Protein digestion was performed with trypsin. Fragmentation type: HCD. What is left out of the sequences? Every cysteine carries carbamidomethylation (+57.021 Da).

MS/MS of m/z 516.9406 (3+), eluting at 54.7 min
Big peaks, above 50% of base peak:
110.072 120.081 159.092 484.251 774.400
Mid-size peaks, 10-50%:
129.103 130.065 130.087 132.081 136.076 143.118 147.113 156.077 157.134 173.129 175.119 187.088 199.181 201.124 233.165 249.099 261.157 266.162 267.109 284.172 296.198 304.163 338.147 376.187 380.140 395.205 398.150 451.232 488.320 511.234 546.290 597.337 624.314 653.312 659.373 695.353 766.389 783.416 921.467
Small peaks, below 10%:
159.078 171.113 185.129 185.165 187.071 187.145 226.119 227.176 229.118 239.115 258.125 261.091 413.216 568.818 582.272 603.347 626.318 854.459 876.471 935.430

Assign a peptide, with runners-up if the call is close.
HEMLLAAWLAEHK
Reliability: 0.99
Lower-ranked matches: n/a

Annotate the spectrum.
147.113 (y1) | 284.172 (y2) | 413.216 (y3) | 484.251 (y4) | 597.337 (y5) | 783.416 (y6) | 854.459 (y7) | 267.109 (b2) | 398.150 (b3) | 511.234 (b4) | 624.314 (b5) | 695.353 (b6) | 766.389 (b7) | 129.103 (y1-H2O) | 130.087 (y1-NH3) | 266.162 (y2-H2O) | 395.205 (y3-H2O) | 249.099 (b2-H2O) | 380.140 (b3-H2O) | 239.115 (a2) | 157.134 (internal LA-CO) | 185.129 (internal LA) | 199.181 (internal LL-CO) | 227.176 (internal LL) | 258.125 (internal AW) | 261.091 (internal EM) | 338.147 (internal AEH) | 451.232 (internal LAEH) | 110.072 (immonium H) | 159.092 (immonium W)

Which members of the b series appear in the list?
b2, b3, b4, b5, b6 and b7.

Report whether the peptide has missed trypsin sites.
None.

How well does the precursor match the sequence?
The mass error is +5.2 ppm, as the calculated m/z is 516.9379.

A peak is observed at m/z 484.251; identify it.
m/z 484.251 is due to y4, that is, the last 4 residues (AEHK), charge 1+.